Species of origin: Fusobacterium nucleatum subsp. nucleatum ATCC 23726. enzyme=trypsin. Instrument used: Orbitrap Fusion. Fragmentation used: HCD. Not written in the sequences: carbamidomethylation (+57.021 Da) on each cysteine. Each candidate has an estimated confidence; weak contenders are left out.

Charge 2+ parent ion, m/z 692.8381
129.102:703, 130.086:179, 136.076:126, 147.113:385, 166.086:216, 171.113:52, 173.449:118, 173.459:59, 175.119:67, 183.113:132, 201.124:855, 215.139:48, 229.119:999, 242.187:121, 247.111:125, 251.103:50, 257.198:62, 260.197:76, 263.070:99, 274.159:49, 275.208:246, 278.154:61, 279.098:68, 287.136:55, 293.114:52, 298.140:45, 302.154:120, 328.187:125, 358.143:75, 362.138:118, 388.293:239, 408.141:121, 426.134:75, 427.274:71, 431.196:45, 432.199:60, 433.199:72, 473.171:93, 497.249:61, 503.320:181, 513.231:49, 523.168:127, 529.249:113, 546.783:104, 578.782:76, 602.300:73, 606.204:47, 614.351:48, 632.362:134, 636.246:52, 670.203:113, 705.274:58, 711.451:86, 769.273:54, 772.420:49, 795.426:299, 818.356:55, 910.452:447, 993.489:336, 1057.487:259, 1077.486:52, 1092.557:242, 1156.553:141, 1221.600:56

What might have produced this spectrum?
VEVM[Oxidation]DYEDLKK - confident, 99%

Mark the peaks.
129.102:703 [y1-H2O+], 130.086:179 [y1-NH3+], 136.076:126 [imm Y], 147.113:385 [y1+], 166.086:216 [?], 171.113:52 [?], 173.449:118 [?], 173.459:59 [?], 175.119:67 [?], 183.113:132 [?], 201.124:855 [a2+], 215.139:48 [?], 229.119:999 [b2+], 242.187:121 [internal LK], 247.111:125 [internal VM[Oxidation]], 251.103:50 [internal DY-CO], 257.198:62 [y2-H2O+], 260.197:76 [?], 263.070:99 [internal M[Oxidation]D], 274.159:49 [?], 275.208:246 [y2+], 278.154:61 [?], 279.098:68 [internal DY], 287.136:55 [?], 293.114:52 [internal YE], 298.140:45 [?], 302.154:120 [?], 328.187:125 [b3+], 358.143:75 [?], 362.138:118 [internal VM[Oxidation]D], 388.293:239 [y3+], 408.141:121 [internal DYE], 426.134:75 [internal M[Oxidation]DY], 427.274:71 [?], 431.196:45 [?], 432.199:60 [?], 433.199:72 [?], 473.171:93 [?], 497.249:61 [y8-CH4SO++], 503.320:181 [y4+], 513.231:49 [?], 523.168:127 [internal DYED], 529.249:113 [y8++], 546.783:104 [y9-CH4SO++], 578.782:76 [y9++], 602.300:73 [?], 606.204:47 [?], 614.351:48 [y5-H2O+], 632.362:134 [y5+], 636.246:52 [?], 670.203:113 [?], 705.274:58 [?], 711.451:86 [?], 769.273:54 [?], 772.420:49 [?], 795.426:299 [y6+], 818.356:55 [b7-CH4SO+], 910.452:447 [y7+], 993.489:336 [y8-CH4SO+], 1057.487:259 [y8+], 1077.486:52 [?], 1092.557:242 [y9-CH4SO+], 1156.553:141 [y9+], 1221.600:56 [y10-CH4SO+]

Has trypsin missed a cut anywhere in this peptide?
1 found, after K10.

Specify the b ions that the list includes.
b2 and b3.

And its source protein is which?
Putative pyruvate synthase (HMPREF3221_01642, A0A133NQM4), residues 183 to 193; it is shared, with other genes numbering 1.

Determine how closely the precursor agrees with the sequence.
A theoretical m/z of 692.8369 puts the error at +1.8 ppm.